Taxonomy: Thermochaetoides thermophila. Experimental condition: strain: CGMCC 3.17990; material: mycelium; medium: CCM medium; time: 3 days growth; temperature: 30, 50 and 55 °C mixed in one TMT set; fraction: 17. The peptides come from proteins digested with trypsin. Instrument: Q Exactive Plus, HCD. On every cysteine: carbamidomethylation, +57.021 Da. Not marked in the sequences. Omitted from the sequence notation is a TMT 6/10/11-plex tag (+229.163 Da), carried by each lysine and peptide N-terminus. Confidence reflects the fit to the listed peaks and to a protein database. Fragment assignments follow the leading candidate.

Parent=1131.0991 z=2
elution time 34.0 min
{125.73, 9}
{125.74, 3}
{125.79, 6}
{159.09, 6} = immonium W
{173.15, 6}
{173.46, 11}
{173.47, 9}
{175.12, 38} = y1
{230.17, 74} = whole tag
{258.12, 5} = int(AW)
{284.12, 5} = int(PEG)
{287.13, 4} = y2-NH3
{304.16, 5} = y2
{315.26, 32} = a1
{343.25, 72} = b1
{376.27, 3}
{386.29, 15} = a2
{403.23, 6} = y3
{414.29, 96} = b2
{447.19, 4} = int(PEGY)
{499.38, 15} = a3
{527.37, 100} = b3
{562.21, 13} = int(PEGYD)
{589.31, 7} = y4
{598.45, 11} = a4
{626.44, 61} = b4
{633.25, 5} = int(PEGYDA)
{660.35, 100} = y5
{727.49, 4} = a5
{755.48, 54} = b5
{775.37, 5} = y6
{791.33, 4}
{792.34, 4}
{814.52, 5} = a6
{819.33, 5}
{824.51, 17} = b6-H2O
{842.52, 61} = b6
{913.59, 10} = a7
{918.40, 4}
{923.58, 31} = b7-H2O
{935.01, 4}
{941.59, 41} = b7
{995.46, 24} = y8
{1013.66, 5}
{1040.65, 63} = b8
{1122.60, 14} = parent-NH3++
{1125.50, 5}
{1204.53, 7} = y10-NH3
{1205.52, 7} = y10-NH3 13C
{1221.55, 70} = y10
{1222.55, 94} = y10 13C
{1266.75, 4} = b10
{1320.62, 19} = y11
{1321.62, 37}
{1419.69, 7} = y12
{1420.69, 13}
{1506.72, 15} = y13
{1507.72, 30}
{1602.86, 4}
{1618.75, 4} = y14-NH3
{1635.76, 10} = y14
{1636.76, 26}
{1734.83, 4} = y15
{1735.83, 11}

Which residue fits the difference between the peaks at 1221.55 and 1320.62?
The spacing comes out at 99.07. That corresponds to valine (V), residue mass 99.07.

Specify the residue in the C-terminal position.
R (arginine).

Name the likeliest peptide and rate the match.
LALVESVVPEGYDAWVER
Confidence in the match: 0.99

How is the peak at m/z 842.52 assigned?
The peak at m/z 842.52 comes from b6, that is, the first 6 residues (LALVES), charge 1+.

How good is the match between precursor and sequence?
The expected m/z is 1131.1044, making the error -4.7 ppm.

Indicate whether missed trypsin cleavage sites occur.
Zero.

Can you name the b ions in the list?
b1, b2, b3, b4, b5, b6, b7, b8 and b10.